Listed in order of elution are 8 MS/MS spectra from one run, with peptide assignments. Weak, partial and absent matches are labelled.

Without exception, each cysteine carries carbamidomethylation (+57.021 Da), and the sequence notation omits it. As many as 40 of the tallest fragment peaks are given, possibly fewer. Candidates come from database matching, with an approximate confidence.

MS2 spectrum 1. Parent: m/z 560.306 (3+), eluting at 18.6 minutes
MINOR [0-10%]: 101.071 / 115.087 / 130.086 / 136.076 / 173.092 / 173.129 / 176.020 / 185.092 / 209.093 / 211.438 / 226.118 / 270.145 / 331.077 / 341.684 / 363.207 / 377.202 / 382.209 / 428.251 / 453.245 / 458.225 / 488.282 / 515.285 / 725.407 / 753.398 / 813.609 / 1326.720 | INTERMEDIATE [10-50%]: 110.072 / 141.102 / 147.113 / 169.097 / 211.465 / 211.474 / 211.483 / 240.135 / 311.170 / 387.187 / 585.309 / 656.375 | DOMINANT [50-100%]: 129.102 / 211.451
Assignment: ATQRQPAPATPAAAAAGK isolated at M+1 (good)
Calculated mass: 1676.8958 Da | Residues the ladder does not order: A1-T2, Q3-Q5, P8-T10, P11-A12, A13-G17
Ions assigned: y1+ = 147.113, y6+ = 488.282, y8+ = 656.375, b2+ = 173.092, b5+ = 585.309, b6++ = 341.684, b7+ = 753.398, b7++ = 377.202, y1-H2O+ = 129.102, y1-NH3+ = 130.086, a7+ = 725.407, immonium Q = 101.071

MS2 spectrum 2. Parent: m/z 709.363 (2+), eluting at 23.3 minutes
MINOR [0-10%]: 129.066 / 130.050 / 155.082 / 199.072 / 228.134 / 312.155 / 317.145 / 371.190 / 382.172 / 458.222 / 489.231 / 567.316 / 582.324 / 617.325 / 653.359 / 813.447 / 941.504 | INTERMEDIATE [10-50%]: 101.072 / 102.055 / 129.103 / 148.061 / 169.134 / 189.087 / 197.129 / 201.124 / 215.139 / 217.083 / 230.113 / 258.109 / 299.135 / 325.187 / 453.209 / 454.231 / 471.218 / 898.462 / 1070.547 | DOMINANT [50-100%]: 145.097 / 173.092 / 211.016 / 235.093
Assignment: TAGSTAKPVQEISE (firm)
Calculated mass: 1416.7096 Da | Specificity: one end was not made by the enzyme | Residues the ladder does not order: T1-A2, T5-A6, P8-V9
Ions assigned: y1+ = 148.061, y2+ = 235.093, b2+ = 173.092, b3+ = 230.113, b4+ = 317.145, b6+ = 489.231, b7+ = 617.325, b9+ = 813.447, b10+ = 941.504, b11+ = 1070.547, y1-H2O+ = 130.050, y2-H2O+ = 217.083, b2-H2O+ = 155.082, b4-H2O+ = 299.135, b6-H2O+ = 471.218, a2+ = 145.097, AG internal = 129.066, PV-CO internal = 169.134, ST internal = 189.087, PV internal = 197.129, IS internal = 201.124, VQ internal = 228.134, QE internal = 258.109, PVQ internal = 325.187, QEI internal = 371.190, PVQE internal = 454.231, QEIS internal = 458.222, PVQEI internal = 567.316, immonium Q = 101.072, immonium E = 102.055

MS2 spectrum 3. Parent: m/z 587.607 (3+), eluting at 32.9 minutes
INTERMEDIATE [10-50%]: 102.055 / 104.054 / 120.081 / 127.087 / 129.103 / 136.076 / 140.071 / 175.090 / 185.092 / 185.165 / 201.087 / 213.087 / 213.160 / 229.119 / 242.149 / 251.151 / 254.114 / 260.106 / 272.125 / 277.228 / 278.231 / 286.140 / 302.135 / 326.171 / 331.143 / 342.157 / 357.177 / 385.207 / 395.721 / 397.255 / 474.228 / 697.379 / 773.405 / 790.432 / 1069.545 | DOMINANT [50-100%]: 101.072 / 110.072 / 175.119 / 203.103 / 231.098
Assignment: TEAMQMGSEVYHHLK (good)
Calculated mass: 1759.8022 Da | Specificity: one end was not made by the enzyme | Residues the ladder does not order: T1-E2, M4-M6, G7-V10, Y11-H12, H13-K15
Ions assigned: y3+ = 397.255, y5+ = 697.379, y9+ = 1069.545, b2+ = 231.098, b3+ = 302.135, y1-H2O+ = 129.103, b2-H2O+ = 213.087, a2+ = 203.103, AMQ internal = 331.143, immonium Q = 101.072, immonium E = 102.055, immonium M = 104.054, immonium H = 110.072, immonium Y = 136.076

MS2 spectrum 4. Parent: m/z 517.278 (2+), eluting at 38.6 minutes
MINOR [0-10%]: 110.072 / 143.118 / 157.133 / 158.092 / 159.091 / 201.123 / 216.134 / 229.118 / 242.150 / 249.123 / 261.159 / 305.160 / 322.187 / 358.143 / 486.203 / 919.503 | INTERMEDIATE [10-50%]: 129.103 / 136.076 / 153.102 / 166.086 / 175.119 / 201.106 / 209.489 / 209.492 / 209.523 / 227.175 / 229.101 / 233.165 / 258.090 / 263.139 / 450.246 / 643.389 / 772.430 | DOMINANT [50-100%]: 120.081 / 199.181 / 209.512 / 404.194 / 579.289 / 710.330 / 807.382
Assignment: LLPMEQFR (firm)
Calculated mass: 1032.5426 Da | Specificity: one end was not made by the enzyme | Residues the ladder does not order: none
Ions assigned: y1+ = 175.119, y2+ = 322.187, y3+ = 450.246, y4+ = 579.289, y5+ = 710.330, y6+ = 807.382, y6++ = 404.194, b2+ = 227.175, y1-NH3+ = 158.092, y2-NH3+ = 305.160, a2+ = 199.181, PM-CO internal = 201.106, PM internal = 229.101, PME internal = 358.143, PMEQ internal = 486.203, immonium F = 120.081

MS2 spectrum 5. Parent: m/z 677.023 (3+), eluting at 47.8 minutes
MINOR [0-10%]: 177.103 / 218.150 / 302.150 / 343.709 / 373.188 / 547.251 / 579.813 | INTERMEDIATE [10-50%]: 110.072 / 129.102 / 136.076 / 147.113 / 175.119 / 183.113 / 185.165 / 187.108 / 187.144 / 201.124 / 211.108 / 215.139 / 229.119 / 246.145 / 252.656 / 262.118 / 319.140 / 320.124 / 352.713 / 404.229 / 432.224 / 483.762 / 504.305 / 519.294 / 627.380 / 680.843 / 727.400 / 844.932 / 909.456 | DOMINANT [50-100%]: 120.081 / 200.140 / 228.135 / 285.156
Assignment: RPIHLSFDIDSLDPGFAK isolated at M+1 (good)
Calculated mass: 2027.0476 Da | Residues the ladder does not order: R1-H4, L5-S6, F7-D8, I9-D13, P14-G15
Ions assigned: y1+ = 147.113, y2+ = 218.150, y3++ = 183.113, y5+ = 519.294, b4+ = 504.305, b4++ = 252.656, b6++ = 352.713, b8++ = 483.762, y1-H2O+ = 129.102, y2-H2O+ = 200.140, y2-NH3+ = 201.124, y4-H2O+ = 404.229, b3-H2O++ = 175.119, b6-H2O++ = 343.709, PGF internal = 302.150, PGFA internal = 373.188, immonium H = 110.072, immonium F = 120.081

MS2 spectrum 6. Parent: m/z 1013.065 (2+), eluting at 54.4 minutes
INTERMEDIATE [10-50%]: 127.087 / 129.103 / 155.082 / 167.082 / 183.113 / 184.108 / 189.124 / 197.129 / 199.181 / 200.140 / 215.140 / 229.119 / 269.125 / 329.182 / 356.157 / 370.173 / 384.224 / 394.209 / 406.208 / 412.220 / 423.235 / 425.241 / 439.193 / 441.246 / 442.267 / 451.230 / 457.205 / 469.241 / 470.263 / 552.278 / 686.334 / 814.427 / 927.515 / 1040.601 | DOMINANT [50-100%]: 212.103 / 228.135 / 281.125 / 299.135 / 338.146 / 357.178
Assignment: AGVEITDKLINLTGPNSIIG (good)
Calculated mass: 2024.1154 Da | Specificity: one end was not made by the enzyme | Residues the ladder does not order: A1-V3, T6-D7, N11-I18, I19-G20
Ions assigned: y2+ = 189.124, b3+ = 228.135, b4+ = 357.178, b5+ = 470.263, b7+ = 686.334, b8+ = 814.427, b9+ = 927.515, b10+ = 1040.601, a3+ = 200.140, a4+ = 329.182, a5+ = 442.267, GPN internal = 269.125, PNS-H2O internal = 281.125, PNS internal = 299.135, GPNS internal = 356.157, TGPN internal = 370.173, PNSI internal = 412.220

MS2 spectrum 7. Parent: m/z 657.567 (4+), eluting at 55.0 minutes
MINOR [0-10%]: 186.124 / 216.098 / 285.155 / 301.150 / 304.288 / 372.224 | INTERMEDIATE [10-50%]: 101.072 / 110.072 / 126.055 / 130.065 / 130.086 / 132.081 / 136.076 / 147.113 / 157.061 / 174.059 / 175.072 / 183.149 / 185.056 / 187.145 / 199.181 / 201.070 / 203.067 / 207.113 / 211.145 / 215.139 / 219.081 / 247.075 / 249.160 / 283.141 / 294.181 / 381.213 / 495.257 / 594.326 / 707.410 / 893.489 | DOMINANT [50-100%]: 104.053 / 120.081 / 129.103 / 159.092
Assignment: MDSDGN[Deamidated]GKIDKNELTNWIVNSFK isolated at M+1 (fair); else MDSDGNGKIDKN[Deamidated]ELTNWIVNSFK isolated at M+1 (speculative); else MDSDGNGKIDKNELTN[Deamidated]WIVNSFK isolated at M+1 (speculative)
Ions assigned, taking the likeliest candidate: y1+ = 147.113, y2+ = 294.181, y3+ = 381.213, y4+ = 495.257, y5+ = 594.326, y6+ = 707.410, y7+ = 893.489, b2+ = 247.075, y1-H2O+ = 129.103, y1-NH3+ = 130.086, a2+ = 219.081, DS-CO internal = 175.072, DS-H2O internal = 185.056, GK internal = 186.124, LT-CO internal = 187.145, DS internal = 203.067, LT internal = 215.139, TN internal = 216.098, N[Deamidated]GK internal = 301.150, immonium M = 104.053, immonium F = 120.081, immonium W = 159.092

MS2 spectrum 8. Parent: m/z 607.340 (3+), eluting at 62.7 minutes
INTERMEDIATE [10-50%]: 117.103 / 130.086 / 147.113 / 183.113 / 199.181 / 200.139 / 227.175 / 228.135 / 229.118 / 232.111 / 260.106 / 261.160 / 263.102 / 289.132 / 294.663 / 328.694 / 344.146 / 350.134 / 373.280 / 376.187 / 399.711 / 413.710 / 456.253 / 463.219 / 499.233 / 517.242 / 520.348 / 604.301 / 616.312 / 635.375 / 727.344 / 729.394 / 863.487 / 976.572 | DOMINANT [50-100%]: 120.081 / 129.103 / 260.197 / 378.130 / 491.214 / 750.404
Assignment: VCKEVLNLLDDFLIK isolated at M+1 (firm)
Calculated mass: 1817.9961 Da | Residues the ladder does not order: V1-C2, K3-E4
Ions assigned: y1+ = 147.113, y2+ = 260.197, y3+ = 373.280, y4+ = 520.348, y5+ = 635.375, y6+ = 750.404, y7+ = 863.487, y8+ = 976.572, b2+ = 260.106, b4+ = 517.242, b5+ = 616.312, b6+ = 729.394, y1-H2O+ = 129.103, y1-NH3+ = 130.086, b4-H2O+ = 499.233, b7-NH3++ = 413.710, a2+ = 232.111, LL-CO internal = 199.181, LN-CO internal = 200.139, LL internal = 227.175, LN internal = 228.135, EV internal = 229.118, FL internal = 261.160, DF internal = 263.102, CK internal = 289.132, LDD internal = 344.146, DFL internal = 376.187, DDF internal = 378.130, LDDF internal = 491.214, immonium F = 120.081

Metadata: The specimen is from Macrostomum lignano. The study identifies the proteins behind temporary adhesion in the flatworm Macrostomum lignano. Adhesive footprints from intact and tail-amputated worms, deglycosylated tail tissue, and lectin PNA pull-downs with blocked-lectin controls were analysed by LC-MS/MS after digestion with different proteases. The sample: strain: DV1. Digestion protease: trypsin. Acquisition: HCD on Q Exactive.